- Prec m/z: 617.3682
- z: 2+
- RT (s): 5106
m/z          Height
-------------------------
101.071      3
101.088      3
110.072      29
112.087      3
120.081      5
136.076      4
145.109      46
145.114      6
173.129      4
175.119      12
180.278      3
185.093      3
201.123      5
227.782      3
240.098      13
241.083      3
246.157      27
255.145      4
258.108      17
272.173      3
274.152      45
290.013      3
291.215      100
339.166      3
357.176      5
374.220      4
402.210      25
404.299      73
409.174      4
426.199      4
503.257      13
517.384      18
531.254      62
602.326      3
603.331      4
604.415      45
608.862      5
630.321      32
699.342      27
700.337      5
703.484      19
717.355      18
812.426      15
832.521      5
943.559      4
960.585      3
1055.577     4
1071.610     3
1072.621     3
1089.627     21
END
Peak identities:
imm. Q	101.071
cleaved tag	145.109
internal SI-28	173.129
internal SI	201.123
internal QE-18	240.098
a1	246.157
internal QE	258.108
b1	274.152
y1	291.215
internal QEV-18	339.166
internal QEV	357.176
a2	374.220
b2	402.210
y2	404.299
a3	503.257
y3	517.384
b3	531.254
a4	602.326
y4	604.415
b4	630.321
b5-18	699.342
y5	703.484
b5	717.355
b6-18	812.426
y6	832.521
y7-17	943.559
y7	960.585
Proposed sequence: [+144.1021]-EQEVSILK[+144.1021]
Probability correct: 99%
Modified residues: an iTRAQ 4-plex tag on the N-terminus and an iTRAQ 4-plex tag on K8
Molecular formula: C49[13C]6H96N12[15N]2O17
Calculated mass: 1232.7220 Da
Precursor mass error: -0.1 ppm
Share of listed intensity explained: 82%
Bonds covered: 7 of 7
Protein: Myosin-9 (Myh9, Q8VDD5)
Position in protein: 1166-1173
Species: Mus musculus

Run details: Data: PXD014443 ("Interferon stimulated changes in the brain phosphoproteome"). This one is from Mus musculus. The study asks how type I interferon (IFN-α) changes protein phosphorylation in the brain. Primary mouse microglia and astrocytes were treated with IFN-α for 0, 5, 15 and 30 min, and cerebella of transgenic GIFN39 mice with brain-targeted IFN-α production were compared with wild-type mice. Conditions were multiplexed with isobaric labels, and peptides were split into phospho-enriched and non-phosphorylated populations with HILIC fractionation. Experimental condition: material: primary astrocytes; extract: singly phosphorylated peptides; fraction: 2. The proteins were cleaved with trypsin. Instrument | Q Exactive.